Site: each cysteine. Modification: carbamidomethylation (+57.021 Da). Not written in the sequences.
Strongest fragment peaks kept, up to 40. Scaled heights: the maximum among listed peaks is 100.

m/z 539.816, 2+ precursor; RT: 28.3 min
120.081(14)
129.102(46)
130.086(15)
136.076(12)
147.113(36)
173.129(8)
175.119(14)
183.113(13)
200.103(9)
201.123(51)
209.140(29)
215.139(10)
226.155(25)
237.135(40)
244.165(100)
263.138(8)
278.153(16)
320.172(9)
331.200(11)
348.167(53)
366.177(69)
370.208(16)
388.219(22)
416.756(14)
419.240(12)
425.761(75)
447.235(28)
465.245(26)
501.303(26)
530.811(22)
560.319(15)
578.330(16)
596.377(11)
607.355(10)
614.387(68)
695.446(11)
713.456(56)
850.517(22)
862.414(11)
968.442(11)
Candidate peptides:
* EVHVLIGSPK | very strong
PTMs: none | Calculated monoisotopic mass: 1077.6182 Da | Share of listed intensity explained: 85% | Cleavages seen: 8 of 9 | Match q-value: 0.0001 | Order not fixed by the main ion series: E1-V2
Interpreted peaks:
| m/z | ion |
|---|---|
| 129.102 | y1-H2O |
| 130.086 | y1-NH3 |
| 147.113 | y1 |
| 201.123 | a2 |
| 209.140 | int(VH-CO) |
| 226.155 | y2-H2O |
| 237.135 | int(VH) |
| 244.165 | y2 |
| 331.200 | y3 |
| 348.167 | b3-H2O |
| 366.177 | b3 |
| 370.208 | y4-H2O |
| 388.219 | y4 |
| 416.756 | y8-H2O++ |
| 425.761 | y8++ |
| 447.235 | b4-H2O |
| 465.245 | b4 |
| 501.303 | y5 |
| 530.811 | precursor-H2O++ |
| 560.319 | b5-H2O |
| 578.330 | b5 |
| 596.377 | y6-H2O |
| 614.387 | y6 |
| 695.446 | y7-H2O |
| 713.456 | y7 |
| 850.517 | y8 |

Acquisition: Conditions of this sample: organism: Metallosphaera javensis; material: whole cells; treatment: none (host monoculture). The proteins had been digested by trypsin. Measured on Orbitrap Exploris 480 (HCD).